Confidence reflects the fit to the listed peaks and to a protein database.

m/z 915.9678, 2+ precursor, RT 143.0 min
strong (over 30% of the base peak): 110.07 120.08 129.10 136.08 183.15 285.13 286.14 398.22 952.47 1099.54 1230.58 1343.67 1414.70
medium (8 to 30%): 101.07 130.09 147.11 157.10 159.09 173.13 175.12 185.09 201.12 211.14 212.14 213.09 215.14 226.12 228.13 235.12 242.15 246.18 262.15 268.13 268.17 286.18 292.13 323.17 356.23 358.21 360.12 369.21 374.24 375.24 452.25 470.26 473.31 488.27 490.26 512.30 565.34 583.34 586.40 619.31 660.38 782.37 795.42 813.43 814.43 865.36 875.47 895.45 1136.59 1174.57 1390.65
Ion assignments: 175.12: y1 +R | 262.15: y2 +S | 375.24: y3 +L | 490.26: y4 +D | 619.31: y5 +E | 782.37: y6 +Y | 895.45: y7 +L | 952.47: y8 +G | 1099.54: y9 +F | 1230.58: y10 +M | 1343.67: y11 +L | 1414.70: y12 +A | 488.27: b5 | 358.21: y3-17 | 185.09: b2-18 | 286.14: b3-18 | 470.26: b5-18 | 583.34: b6-18 | 173.13: internal-LS-28 | 201.12: internal-LS | 215.14: internal-TL | 268.17: internal-TLA-18 | 286.18: internal-TLA | 120.08: imm F | 136.08: imm Y
ID: TTTLALMFGLYEDLSR
Match confidence: almost certain
PTMs: none
Calculated mass: 1829.9233 Da
Explained intensity: 55%
Backbone bonds with an ion: 12 of 15
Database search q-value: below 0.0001
Taxon: Mus musculus
Stretches of unproven order: T1-L4

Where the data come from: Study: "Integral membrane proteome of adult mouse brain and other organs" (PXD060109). The specimen is from Mus musculus. Sample details: genotype: wild type; material: kidney; extract: integral membrane fraction (carbonate-extracted); time: adult. Peptides were produced with trypsin as the protease.